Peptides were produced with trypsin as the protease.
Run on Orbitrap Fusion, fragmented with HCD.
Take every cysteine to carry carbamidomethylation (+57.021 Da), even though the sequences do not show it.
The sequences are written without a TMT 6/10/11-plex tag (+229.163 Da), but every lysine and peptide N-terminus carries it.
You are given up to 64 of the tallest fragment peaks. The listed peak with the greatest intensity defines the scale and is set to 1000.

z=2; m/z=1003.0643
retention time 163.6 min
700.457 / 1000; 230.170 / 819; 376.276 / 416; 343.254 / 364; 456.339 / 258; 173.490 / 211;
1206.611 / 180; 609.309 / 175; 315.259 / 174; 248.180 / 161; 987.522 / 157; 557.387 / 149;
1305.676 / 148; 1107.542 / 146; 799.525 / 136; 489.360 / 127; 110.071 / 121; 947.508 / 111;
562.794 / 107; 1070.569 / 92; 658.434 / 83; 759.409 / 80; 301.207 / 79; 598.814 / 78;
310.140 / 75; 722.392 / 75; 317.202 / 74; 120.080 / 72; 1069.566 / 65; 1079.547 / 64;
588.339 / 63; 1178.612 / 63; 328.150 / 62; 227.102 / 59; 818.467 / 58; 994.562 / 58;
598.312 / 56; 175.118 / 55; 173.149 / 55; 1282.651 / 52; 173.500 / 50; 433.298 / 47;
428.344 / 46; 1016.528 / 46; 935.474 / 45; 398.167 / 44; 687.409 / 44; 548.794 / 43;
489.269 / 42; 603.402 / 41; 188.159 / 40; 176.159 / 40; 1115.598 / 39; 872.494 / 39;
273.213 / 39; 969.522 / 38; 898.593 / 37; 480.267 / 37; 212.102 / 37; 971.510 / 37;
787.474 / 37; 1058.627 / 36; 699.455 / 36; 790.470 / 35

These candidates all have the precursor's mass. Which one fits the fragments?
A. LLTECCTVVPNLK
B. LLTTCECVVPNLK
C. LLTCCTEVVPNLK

B = LLTTCECVVPNLK.

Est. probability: 99%
Peak identities: [(376.276, "y1"), (489.360, "y2"), (603.402, "y3"), (700.457, "y4"), (799.525, "y5"), (898.593, "y6"), (1058.627, "y7"), (343.254, "b1"), (456.339, "b2"), (557.387, "b3"), (658.434, "b4"), (818.467, "b5"), (947.508, "b6"), (1107.542, "b7"), (1206.611, "b8"), (1305.676, "b9"), (315.259, "a1"), (428.344, "a2"), (790.470, "a5"), (1079.547, "a7"), (1178.612, "a8"), (212.102, "int PN"), (230.170, "tag ion")]